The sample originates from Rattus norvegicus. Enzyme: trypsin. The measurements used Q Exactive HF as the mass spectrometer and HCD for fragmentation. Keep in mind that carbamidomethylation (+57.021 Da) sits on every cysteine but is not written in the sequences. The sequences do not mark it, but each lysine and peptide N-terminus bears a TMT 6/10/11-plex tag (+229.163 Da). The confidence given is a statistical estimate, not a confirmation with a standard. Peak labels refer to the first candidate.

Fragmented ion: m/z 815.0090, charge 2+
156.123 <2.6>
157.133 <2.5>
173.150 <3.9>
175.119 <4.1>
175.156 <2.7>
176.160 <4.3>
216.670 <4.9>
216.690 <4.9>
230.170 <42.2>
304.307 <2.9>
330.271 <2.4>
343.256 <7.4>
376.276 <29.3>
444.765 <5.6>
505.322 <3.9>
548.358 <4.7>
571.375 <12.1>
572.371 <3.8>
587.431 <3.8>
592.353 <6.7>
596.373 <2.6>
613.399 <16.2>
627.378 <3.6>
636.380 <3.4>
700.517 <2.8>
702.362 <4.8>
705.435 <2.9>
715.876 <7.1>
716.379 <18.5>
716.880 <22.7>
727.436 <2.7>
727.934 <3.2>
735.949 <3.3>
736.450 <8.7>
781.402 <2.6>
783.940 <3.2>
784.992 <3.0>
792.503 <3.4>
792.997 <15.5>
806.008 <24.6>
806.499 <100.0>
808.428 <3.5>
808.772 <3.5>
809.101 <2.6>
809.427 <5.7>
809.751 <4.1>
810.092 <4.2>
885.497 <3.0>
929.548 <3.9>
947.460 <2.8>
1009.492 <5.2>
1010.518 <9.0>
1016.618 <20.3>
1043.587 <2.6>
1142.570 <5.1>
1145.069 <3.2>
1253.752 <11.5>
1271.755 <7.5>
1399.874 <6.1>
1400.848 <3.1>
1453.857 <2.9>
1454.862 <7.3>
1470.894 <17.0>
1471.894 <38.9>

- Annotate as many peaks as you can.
  cleaved tag: 230.170
b1: 343.256
y1: 376.276
y2: 505.322
y3: 592.353
b3-NH3: 596.373
b3: 613.399
b9(2+): 627.378
y4: 705.435
precursor-H2O(2+): 806.008
precursor-NH3(2+): 806.499
y7: 1016.618
b9: 1253.752

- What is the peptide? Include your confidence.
  LNRPLTLSEK
Posterior probability: 99%